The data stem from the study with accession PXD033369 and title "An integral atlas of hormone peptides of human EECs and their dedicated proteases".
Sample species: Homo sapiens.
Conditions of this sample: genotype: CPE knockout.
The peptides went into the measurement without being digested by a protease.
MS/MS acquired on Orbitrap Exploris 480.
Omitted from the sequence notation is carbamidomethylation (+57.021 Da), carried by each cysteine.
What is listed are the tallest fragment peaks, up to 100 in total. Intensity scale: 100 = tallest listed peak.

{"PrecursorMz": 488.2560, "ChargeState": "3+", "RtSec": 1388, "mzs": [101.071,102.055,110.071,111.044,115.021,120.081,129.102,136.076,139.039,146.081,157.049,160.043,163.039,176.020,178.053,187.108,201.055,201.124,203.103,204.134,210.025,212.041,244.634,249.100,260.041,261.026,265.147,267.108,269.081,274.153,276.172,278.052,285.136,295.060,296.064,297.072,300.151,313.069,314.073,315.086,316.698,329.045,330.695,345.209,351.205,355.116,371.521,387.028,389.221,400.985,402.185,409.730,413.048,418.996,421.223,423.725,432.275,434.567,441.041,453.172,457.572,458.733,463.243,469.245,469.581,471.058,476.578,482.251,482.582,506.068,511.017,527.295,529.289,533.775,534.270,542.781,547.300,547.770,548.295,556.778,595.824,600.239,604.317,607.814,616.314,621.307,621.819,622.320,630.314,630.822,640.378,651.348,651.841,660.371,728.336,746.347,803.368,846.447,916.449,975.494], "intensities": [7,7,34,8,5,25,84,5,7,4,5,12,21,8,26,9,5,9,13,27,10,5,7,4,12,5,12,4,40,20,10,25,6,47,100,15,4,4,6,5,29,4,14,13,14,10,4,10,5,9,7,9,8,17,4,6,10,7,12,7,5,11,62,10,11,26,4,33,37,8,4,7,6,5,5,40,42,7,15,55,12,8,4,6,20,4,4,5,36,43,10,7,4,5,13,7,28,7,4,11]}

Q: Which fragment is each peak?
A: 204.134 = y2 +KG | 351.205 = y3 +F | 244.634 = y4^2 +H | 746.347 = y6 +EE | 803.368 = y7 +G | 402.185 = y7^2 | 916.449 = y8 +L | 458.733 = y8^2 | 432.275 = b3 +RFK | 547.300 = b4 +D | 274.153 = b4^2 | 330.695 = b5^2 +L | 846.447 = b7 +GE | 423.725 = b7^2 | 975.494 = b8 +E | 556.778 = b9^2 +H | 630.314 = b10^2 +F | 187.108 = y2-NH3 | 300.151 = y5-H2O^2 | 728.336 = y6-H2O | 529.289 = b4-H2O | 265.147 = b4-H2O^2 | 547.770 = b9-H2O^2 | 621.307 = b10-H2O^2 | 482.251 = precursor-H2O^3 | 482.582 = precursor-NH3^3 | 453.172 = internal GEEH | 102.055 = immonium E | 110.071 = immonium H | 120.081 = immonium F

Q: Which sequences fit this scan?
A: RFKDLGEEHFKG (confidence 0.99)

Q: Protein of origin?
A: Albumin (ALB, P02769, Bos taurus), residues 34 to 45.